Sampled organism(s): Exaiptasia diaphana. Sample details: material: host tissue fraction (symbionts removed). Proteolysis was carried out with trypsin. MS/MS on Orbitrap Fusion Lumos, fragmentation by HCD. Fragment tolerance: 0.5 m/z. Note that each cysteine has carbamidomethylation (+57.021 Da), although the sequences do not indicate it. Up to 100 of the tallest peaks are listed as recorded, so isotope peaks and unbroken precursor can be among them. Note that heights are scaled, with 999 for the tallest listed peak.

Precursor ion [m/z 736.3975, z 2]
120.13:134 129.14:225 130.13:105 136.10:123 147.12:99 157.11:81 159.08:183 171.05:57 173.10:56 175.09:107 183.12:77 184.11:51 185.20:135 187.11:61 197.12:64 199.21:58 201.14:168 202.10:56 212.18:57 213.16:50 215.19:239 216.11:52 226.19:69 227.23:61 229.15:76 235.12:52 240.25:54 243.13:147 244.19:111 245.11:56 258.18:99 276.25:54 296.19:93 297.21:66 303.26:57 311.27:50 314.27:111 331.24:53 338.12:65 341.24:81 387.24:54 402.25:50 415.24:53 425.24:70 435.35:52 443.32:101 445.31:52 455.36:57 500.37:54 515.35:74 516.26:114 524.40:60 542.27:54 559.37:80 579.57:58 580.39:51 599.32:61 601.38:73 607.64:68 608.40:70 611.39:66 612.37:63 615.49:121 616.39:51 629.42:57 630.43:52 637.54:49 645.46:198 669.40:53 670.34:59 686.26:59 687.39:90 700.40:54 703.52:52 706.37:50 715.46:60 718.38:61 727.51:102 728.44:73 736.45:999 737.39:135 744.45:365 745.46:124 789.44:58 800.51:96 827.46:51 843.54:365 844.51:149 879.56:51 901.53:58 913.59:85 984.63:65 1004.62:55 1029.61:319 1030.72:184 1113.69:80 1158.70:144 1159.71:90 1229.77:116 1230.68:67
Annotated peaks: 147.12 -> y1, 303.26 -> y2, 402.25 -> y3, 516.26 -> y4, 645.46 -> y5, 744.45 -> y6, 843.54 -> y7, 1029.61 -> y8, 515.35 -> y8++, 1158.70 -> y9, 1229.77 -> y10, 615.49 -> y10++, 243.13 -> b2, 314.27 -> b3, 443.32 -> b4, 629.42 -> b5, 827.46 -> b7, 129.14 -> y1-H2O, 296.19 -> b3-H2O, 425.24 -> b4-H2O, 611.39 -> b5-H2O, 215.19 -> a2, 415.24 -> a4, 601.38 -> a5, 727.51 -> parent-H2O++, 159.08 -> imm(W), 745.46 -> y6 M+1, 844.51 -> y7 M+1, 1030.72 -> y8 M+1, 1159.71 -> y9 M+1, 1230.68 -> y10 M+1
First choice: ELAEWVVENVRK [secure]
Theoretical neutral mass: 1470.7831 Da
Matched intensity: 42%
Bond coverage: 10 of 11
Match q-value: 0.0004
Precursor neutral mass: 1470.780 Da
Stretches of unproven order: E1-L2